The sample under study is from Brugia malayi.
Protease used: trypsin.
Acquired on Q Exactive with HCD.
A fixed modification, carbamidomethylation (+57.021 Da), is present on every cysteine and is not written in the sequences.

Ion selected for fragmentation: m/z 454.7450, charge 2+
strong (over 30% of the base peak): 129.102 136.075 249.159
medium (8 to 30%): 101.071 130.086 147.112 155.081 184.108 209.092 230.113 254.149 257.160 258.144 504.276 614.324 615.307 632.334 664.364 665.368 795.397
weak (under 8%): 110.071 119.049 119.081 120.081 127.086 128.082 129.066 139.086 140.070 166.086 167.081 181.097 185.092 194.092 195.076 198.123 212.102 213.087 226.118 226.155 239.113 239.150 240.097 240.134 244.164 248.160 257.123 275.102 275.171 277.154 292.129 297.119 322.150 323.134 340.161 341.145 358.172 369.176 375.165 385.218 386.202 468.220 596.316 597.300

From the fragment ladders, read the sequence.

At charge 2+, a precursor m/z of 454.7450 gives a neutral mass of 907.475 Da.

Starting from water plus a proton (19.018), the y series reads from the C-terminus:
y1 147.112: +128.094 = K
y2 275.171: +128.059 = Q
y4 504.276: +229.105 = a gap, perhaps Q + T
y5 632.334: +128.058 = Q
y6 795.397: +163.063 = Y
Subtracting the last y ion from MH+: 113.09 = L/I

Reading, N- to C-terminus: LYQ[gap 229.105]QK (unresolved stretches are given as masses). Any L could be I.

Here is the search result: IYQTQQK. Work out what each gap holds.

229.105 Da is TQ, whose residues add up to 229.106.
The peptide's calculated mass is 907.476 Da.

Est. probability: 0.99
Annotation:
y1	147.112
y2	275.171
y4	504.276
y5	632.334
y6	795.397
b2	277.154
y1-H2O	129.102
y1-NH3	130.086
y2-H2O	257.160
y2-NH3	258.144
y3-H2O	385.218
y3-NH3	386.202
y5-H2O	614.324
y5-NH3	615.307
a2	249.159
int(QT-H2O)	212.102
int(QT)	230.113
int(QQ)	257.123
int(YQ)	292.129
int(QTQ-H2O)	340.161
int(QTQ)	358.172
imm Q	101.071
imm Y	136.075